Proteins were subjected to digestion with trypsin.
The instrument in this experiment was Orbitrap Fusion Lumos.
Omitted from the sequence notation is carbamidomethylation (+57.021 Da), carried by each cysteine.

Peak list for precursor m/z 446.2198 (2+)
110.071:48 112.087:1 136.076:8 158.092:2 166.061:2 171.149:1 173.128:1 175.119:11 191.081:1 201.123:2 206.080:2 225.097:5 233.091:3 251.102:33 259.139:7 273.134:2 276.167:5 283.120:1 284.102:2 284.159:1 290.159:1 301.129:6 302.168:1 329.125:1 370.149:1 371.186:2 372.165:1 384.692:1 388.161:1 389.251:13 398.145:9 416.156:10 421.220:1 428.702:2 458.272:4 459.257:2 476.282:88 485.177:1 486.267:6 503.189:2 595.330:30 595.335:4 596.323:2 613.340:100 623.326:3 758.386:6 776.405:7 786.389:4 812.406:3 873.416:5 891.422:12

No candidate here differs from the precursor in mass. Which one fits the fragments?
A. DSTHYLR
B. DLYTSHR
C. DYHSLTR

C, i.e. DYHSLTR.

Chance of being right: 0.99
Fragment assignments: H immonium = 110.071, R-NH3 immonium = 112.087, Y immonium = 136.076, y1-NH3 = 158.092, int. SL-CO = 173.128, y1 = 175.119, int. SL = 201.123, int. HS = 225.097, a2 = 251.102, y2-NH3 = 259.139, int. YH-CO = 273.134, y2 = 276.167, int. YH = 301.129, a3 = 388.161, y3 = 389.251, b3-H2O = 398.145, b3 = 416.156, y4-H2O = 458.272, y4-NH3 = 459.257, y4 = 476.282, b4-H2O = 485.177, b4 = 503.189, y5-H2O = 595.330, y5 = 613.340, y6 = 776.405